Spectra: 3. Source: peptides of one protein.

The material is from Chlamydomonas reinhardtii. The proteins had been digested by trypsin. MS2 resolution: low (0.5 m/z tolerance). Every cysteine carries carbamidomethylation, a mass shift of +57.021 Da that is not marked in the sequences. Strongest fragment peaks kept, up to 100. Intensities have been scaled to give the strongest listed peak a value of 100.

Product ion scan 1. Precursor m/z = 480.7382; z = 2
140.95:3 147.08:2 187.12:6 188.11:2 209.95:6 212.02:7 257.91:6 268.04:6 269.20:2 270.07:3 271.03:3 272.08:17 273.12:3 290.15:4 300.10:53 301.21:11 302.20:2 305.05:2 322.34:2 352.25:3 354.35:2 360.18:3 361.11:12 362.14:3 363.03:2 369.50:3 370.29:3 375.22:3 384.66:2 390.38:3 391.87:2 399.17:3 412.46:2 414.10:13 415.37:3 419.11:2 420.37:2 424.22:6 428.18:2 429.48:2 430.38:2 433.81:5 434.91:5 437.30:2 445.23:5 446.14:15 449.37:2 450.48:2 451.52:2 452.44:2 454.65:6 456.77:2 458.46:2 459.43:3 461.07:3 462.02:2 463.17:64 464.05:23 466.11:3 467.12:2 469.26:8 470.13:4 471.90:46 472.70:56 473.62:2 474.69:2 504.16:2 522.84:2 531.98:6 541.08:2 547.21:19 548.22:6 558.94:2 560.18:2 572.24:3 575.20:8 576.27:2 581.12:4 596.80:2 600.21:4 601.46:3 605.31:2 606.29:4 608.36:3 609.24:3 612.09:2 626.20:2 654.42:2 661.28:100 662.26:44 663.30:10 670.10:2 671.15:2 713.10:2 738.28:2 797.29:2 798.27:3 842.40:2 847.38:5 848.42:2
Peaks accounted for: y2 at 290.15; y3 at 361.11; y4 at 547.21; y5 at 661.28; y6 at 847.38; b2 at 300.10; b3 at 414.10; b4 at 600.21; a2 or y2-H2O at 272.08; precursor-H2O²⁺ at 471.90; precursor-NH3²⁺ at 472.70; y3+i at 362.14; y4+i at 548.22; y5+i at 662.26; y6+i at 848.42
Likeliest peptide: LWNWADR
Estimated probability: 98%

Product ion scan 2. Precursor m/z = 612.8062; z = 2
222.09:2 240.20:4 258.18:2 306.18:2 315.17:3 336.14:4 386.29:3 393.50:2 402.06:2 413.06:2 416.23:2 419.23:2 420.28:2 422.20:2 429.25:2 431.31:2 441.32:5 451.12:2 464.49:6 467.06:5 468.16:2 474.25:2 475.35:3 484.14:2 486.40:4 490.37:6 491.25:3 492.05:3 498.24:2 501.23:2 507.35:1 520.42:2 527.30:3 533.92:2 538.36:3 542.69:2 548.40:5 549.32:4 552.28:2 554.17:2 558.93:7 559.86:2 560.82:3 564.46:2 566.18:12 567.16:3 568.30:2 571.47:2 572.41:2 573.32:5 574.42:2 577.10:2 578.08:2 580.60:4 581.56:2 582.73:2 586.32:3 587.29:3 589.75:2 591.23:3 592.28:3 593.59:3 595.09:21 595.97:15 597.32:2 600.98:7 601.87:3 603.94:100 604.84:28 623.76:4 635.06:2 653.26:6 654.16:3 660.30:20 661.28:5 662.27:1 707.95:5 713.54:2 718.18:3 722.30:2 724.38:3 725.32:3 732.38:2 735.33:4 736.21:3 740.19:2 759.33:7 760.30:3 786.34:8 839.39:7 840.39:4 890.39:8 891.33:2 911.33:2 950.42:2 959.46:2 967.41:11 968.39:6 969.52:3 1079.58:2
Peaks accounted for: y2 at 306.18; y3 at 419.23; y4 at 490.37; y5 at 653.26; y6 at 724.38; y7 at 839.39; y8 at 967.41; b3 at 386.29; b4 at 501.23; b6 at 735.33; b2-H2O at 240.20; b5-H2O at 554.17; b6-NH3 at 718.18; precursor-H2O²⁺ at 603.94; y5+i at 654.16; y7+i at 840.39; y8+i at 968.39
Likeliest peptide: EKQDAYALMR
Estimated probability: 99%

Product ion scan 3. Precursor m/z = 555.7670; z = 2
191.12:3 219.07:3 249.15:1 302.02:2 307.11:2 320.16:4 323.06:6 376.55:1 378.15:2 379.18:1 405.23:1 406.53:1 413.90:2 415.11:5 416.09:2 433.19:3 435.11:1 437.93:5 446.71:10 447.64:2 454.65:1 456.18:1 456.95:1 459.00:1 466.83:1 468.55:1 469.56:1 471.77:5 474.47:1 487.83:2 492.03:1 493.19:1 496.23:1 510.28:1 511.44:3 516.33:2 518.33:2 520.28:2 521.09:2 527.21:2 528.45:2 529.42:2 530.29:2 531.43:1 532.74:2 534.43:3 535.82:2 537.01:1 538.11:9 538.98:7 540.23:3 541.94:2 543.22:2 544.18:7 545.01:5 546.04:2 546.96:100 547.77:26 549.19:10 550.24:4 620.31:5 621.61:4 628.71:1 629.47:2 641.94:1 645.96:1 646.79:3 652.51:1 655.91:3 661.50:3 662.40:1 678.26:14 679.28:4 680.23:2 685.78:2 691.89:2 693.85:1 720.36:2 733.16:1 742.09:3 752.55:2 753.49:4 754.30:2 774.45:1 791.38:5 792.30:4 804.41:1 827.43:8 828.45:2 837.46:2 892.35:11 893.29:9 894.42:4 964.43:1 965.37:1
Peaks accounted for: y2 at 307.11; y5 at 549.19; y6 at 678.26; y7 at 791.38; y8 at 892.35; y8²⁺ at 446.71; y9²⁺ at 520.28; b2 at 219.07; b3 at 320.16; b4 at 433.19; b4-H2O at 415.11; b5-H2O at 544.18; a2 at 191.12; precursor-H2O²⁺ at 546.96; b4-H2O+i at 416.09; y5+i at 550.24; y6+i at 679.28; y7+i at 792.30
Likeliest peptide: AFTIEGNACK
Estimated probability: 99%

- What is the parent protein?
  Uncharacterized protein (CHLRE_04g217914v5, A0A2K3DTF4).

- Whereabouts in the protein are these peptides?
  AFTIEGNACK (283-292), LWNWADR (368-374), EKQDAYALMR (1010-1019).

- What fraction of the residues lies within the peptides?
  Coverage 2% (27/1316 residues).